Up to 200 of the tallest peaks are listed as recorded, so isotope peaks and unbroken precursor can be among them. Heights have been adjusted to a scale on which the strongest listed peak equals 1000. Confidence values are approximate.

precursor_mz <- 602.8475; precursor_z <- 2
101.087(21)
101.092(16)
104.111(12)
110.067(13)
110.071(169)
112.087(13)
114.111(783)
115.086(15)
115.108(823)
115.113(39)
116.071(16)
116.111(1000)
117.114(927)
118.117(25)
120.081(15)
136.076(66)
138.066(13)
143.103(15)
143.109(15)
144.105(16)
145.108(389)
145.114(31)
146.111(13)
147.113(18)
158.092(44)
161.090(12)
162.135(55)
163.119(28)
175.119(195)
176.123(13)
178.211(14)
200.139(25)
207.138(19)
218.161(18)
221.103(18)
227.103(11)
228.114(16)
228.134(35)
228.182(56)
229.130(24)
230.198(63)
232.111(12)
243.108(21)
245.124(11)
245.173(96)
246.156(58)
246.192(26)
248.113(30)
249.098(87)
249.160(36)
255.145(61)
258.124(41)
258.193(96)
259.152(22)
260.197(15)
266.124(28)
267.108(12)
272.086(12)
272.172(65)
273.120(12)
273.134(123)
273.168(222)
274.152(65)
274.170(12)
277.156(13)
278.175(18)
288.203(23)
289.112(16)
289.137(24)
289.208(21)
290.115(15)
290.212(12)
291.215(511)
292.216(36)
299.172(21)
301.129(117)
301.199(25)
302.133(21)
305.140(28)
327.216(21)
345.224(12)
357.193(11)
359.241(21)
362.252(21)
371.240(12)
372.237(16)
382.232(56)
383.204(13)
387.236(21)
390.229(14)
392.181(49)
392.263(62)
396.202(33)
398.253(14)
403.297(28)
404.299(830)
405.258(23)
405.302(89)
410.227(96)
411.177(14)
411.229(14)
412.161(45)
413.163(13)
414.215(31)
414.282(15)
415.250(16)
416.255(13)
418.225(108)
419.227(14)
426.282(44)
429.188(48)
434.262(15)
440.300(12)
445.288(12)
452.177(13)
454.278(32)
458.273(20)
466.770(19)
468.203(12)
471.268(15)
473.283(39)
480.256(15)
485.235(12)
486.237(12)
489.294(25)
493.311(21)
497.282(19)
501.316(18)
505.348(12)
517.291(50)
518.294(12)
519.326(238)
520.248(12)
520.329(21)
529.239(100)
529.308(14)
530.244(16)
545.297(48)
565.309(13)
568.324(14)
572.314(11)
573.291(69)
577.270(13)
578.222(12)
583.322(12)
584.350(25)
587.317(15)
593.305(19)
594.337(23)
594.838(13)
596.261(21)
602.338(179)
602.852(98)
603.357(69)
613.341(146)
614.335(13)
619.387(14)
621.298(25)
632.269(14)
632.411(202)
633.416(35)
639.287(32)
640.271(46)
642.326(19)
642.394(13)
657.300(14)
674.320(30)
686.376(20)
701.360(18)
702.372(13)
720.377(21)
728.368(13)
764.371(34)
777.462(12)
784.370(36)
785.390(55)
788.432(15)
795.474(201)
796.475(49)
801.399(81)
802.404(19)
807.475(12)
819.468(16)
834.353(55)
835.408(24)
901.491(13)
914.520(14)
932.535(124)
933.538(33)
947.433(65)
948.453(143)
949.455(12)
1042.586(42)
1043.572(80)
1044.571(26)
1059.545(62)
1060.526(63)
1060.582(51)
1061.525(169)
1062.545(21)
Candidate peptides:
  [iTRAQ4plex]-QHYIDLK[iTRAQ4plex], 0.99
Chemical formula: C50[13C]6H89N13[15N]2O14; Calculated monoisotopic mass: 1203.6855 Da; Error: -4.2 ppm; Bonds covered: 6 of 6; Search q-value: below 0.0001; Observed mass: 1203.680 Da
Peak assignments: [(291.215, "y(1)"), (404.299, "y(2)"), (519.326, "y(3)"), (632.411, "y(4)"), (795.474, "y(5)"), (932.535, "y(6)"), (466.770, "y(6)^2+"), (273.168, "b(1)"), (410.227, "b(2)"), (573.291, "b(3)"), (686.376, "b(4)"), (801.399, "b(5)"), (501.316, "y(3)-H2O"), (777.462, "y(5)-H2O"), (914.520, "y(6)-H2O"), (784.370, "b(5)-NH3"), (245.173, "a(1)"), (382.232, "a(2)"), (545.297, "a(3)"), (594.337, "prec-NH3^2+"), (602.852, "prec^2+"), (249.160, "internal YI-CO"), (273.134, "internal HY-CO"), (277.156, "internal YI"), (301.129, "internal HY"), (392.181, "internal YID"), (414.215, "internal HYI"), (529.239, "internal HYID"), (110.071, "H immonium"), (136.076, "Y immonium"), (145.108, "intact tag"), (114.111, "reporter"), (115.108, "reporter"), (115.113, "reporter"), (116.111, "reporter"), (117.114, "reporter"), (118.117, "reporter isotope"), (146.111, "intact tag isotope"), (274.170, "b(1) isotope"), (292.216, "y(1) isotope"), (302.133, "internal HY isotope"), (405.302, "y(2) isotope"), (411.229, "b(2) isotope"), (520.329, "y(3) isotope"), (530.244, "internal HYID isotope"), (594.838, "prec-NH3^2+ isotope"), (603.357, "prec^2+ isotope"), (633.416, "y(4) isotope"), (796.475, "y(5) isotope"), (802.404, "b(5) isotope"), (933.538, "y(6) isotope")]

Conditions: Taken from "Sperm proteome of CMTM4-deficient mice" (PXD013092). The sample analysed here came from Mus musculus. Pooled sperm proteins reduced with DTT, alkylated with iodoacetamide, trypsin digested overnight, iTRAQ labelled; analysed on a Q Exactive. Recorded for this sample: material: sperm; itraq mix: Cmtm4 knockout and wild type. The proteins had been digested by trypsin. Acquired on Q Exactive.